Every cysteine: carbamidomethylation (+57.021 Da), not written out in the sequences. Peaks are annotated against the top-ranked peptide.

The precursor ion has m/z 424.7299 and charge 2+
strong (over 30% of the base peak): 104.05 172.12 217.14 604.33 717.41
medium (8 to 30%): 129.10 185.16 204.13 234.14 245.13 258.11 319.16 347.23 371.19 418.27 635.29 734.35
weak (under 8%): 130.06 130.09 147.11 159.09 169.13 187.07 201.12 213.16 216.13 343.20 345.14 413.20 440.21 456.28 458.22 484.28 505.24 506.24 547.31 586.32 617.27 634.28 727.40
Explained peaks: 147.11 y_1 +K; 234.14 y_2 +S; 347.23 y_3 +L; 418.27 y_4 +A; 547.31 y_5 +E; 604.33 y_6 +G; 717.41 y_7 +L; 245.13 b_2 +ML; 129.10 y_1-H2O; 130.09 y_1-NH3; 216.13 y_2-H2O; 201.12 y_4-NH3++; 586.32 y_6-H2O; 217.14 a_2; 187.07 internal GE; 258.11 internal GEA; 371.19 internal LGEA; 104.05 imm(M)
Possible sequences:
- MLGEALSK	99%
PTMs: none; Formula: C36H65N9O12S; Bond coverage: 7 of 7; Protein: Prohibitin-2 (PHB2, Q99623); Neutral mass: 847.445 Da; Order not fixed by the main ion series: none

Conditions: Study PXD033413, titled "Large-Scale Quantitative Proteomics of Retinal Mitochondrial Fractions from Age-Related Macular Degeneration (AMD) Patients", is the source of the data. Species sampled: Homo sapiens. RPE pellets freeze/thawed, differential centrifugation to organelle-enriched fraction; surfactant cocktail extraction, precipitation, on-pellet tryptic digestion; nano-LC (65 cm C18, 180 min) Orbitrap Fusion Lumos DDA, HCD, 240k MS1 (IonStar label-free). Conditions of this sample: material: retinal pigment epithelium, organelle-enriched fraction; clinical group: early AMD (Minnesota Grading System stage 2). Proteins were cut into peptides with trypsin. Recorded on Orbitrap Fusion Lumos.